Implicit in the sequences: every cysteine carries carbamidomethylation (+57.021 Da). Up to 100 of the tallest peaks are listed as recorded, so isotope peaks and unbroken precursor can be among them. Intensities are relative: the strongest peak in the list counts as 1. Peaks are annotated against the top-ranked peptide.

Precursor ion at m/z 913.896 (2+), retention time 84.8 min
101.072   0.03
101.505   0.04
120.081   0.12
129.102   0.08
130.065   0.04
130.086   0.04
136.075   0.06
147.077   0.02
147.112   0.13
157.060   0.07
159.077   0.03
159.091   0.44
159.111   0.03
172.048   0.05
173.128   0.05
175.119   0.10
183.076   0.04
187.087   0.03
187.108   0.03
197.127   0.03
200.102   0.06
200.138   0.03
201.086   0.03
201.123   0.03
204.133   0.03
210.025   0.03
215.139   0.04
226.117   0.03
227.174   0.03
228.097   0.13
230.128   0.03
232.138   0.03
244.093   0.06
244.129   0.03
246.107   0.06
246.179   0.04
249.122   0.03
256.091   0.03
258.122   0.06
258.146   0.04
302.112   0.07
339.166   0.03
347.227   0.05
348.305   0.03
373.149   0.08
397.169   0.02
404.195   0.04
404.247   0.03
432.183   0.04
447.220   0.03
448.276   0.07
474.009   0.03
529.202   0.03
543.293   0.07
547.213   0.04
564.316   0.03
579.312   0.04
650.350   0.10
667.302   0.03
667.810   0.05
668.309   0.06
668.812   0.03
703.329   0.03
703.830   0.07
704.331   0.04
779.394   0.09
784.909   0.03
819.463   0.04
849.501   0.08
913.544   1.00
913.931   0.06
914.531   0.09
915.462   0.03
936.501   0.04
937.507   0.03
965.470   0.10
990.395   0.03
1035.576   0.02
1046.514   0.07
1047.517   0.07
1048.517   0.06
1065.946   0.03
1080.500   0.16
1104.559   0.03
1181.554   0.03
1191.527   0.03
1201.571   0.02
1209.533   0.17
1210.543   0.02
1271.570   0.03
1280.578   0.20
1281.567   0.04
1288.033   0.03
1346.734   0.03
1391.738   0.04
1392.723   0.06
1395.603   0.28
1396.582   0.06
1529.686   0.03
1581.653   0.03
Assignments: 159.091 (W immonium) | 1395.603 (y12) | 1280.578 (y11) | 1209.533 (y10) | 1080.500 (y9) | 147.112 (y1) | 228.097 (b3-H2O) | 650.350 (y6) | 965.470 (y8) | 779.394 (y7) | 129.102 (y1-H2O) | 373.149 (internal AWD) | 157.060 (b2-H2O) | 302.112 (internal WD) | 448.276 (y4) | 258.122 (internal AW) | 246.107 (b3) | 173.128 (internal TV-CO) | 347.227 (y3) | 547.213 (b5) | 579.312 (y5) | 432.183 (b4) | 130.086 (y1-NH3) | 246.179 (y2) | 183.076 (internal AE-H2O) | 529.202 (b5-H2O) | 201.086 (internal AE) | 230.128 (internal AW-CO) | 201.123 (internal TV) | 1191.527 (y10-H2O) | 1210.543 (y10 isotope) | 147.077 (a2)
Interpretation: SSAWDAEDWEAMTTVK
Conf.: very strong
Molecular formula: C79H115N19O29S
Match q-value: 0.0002
Protein: Protein kinase domain-containing protein (AXG93_2899s1150, A0A176VE64)
Protein positions: 660-675
Precursor neutral mass: 1825.777 Da
Order not shown by the fragments: S1-A3

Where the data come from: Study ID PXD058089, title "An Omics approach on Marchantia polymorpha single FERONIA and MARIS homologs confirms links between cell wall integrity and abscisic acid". The sample comes from Marchantia polymorpha. Recorded for this sample: run type: fraction series; material: thallus with rhizoids; pooled conditions: Tak-1, Tak-2, Mpfer-1, Mpmri-1; extract: strong cation exchange fractionation; fraction: SCX fraction 6. The proteins underwent trypsin digestion. Acquisition details: instrument Q Exactive Plus, fragmentation HCD.